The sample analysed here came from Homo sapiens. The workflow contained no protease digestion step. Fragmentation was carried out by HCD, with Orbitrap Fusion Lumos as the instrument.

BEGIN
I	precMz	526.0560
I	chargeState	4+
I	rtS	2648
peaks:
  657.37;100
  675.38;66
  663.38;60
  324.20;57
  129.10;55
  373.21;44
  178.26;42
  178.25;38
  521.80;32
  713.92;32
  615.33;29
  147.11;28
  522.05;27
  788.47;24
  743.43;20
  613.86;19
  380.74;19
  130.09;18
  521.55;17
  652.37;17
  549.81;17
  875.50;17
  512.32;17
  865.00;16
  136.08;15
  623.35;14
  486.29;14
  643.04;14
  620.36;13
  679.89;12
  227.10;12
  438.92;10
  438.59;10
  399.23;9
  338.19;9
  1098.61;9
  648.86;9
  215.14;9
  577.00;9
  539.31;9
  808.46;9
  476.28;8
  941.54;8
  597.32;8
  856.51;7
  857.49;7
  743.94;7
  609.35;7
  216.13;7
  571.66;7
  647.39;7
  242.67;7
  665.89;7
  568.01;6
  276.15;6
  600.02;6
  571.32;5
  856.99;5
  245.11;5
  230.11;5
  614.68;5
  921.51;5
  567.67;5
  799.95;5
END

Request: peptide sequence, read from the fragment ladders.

A precursor at m/z 526.0560 with charge 4+ means a neutral mass of 2100.195 Da.

y ladder as read from the C-terminus, with water plus a proton (19.018) as the base:
y1 147.11: +128.09 = K
y2 276.15: +129.04 = E
y3 373.21: +97.06 = P
y4 486.29: +113.08 = L/I
y5 615.33: +129.04 = E
y6 743.43: +128.10 = K
y7 856.51: +113.08 = L/I
y9 1098.61: +242.10 = possibly N + Q
Mass difference, last y ion to MH+: 1002.59 = a stretch that the mass alone does not identify

b series (read from the N-terminus; start 1.007, a proton):
b? 399.23: +398.22 = a stretch that the mass alone does not identify
b? 512.32: +113.09 = L/I
b? 675.38: +163.06 = Y
b? 788.47: +113.09 = L/I
b? 875.50: +87.03 = S

Given the precursor mass, the b ion at 875.50 and the y ion at 1098.61 break bonds that are 128.10 apart: K

These singly charged ions give only part of the sequence: {398.22}LYLSK{242.10}LKELPEK. Each L may be isoleucine.

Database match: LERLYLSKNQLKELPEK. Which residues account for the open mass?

Gap 398.22 -> LER (398.228)
Gap 242.10 -> NQ (242.102)
The peptide's calculated mass is 2100.194 Da.

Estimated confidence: high
Peak annotations: 129.10 -> y1-H2O+ | 130.09 -> y1-NH3+ | 136.08 -> Y immonium | 147.11 -> y1+ | 215.14 -> a2+ | 216.13 -> int(SK) | 227.10 -> int(PE) | 276.15 -> y2+ | 338.19 -> b5++ | 373.21 -> y3+ | 399.23 -> b3+ | 438.59 -> y11+++ | 438.92 -> y11+++ iso1 | 476.28 -> y12+++ | 486.29 -> y4+ | 512.32 -> b4+ | 521.55 -> p-H2O++++ | 521.80 -> p-NH3++++ | 522.05 -> p-NH3++++ iso1 | 539.31 -> b13+++ | 549.81 -> y9++ | 577.00 -> b14+++ | 597.32 -> y5-H2O+ | 609.35 -> b15+++ | 613.86 -> y10++ | 615.33 -> y5+ | 620.36 -> y15+++ | 623.35 -> b10++ | 647.39 -> a5+ | 648.86 -> y11-NH3++ | 652.37 -> b16+++ | 657.37 -> y11++ | 663.38 -> y16+++ | 675.38 -> b5+ | 679.89 -> b11++ | 713.92 -> y12++ | 743.43 -> y6+ | 743.94 -> b12++ | 788.47 -> b6+ | 799.95 -> b13-NH3++ | 808.46 -> b13++ | 856.51 -> y7+ | 857.49 -> b7-H2O+ | 865.00 -> b14++ | 875.50 -> b7+ | 1098.61 -> y9+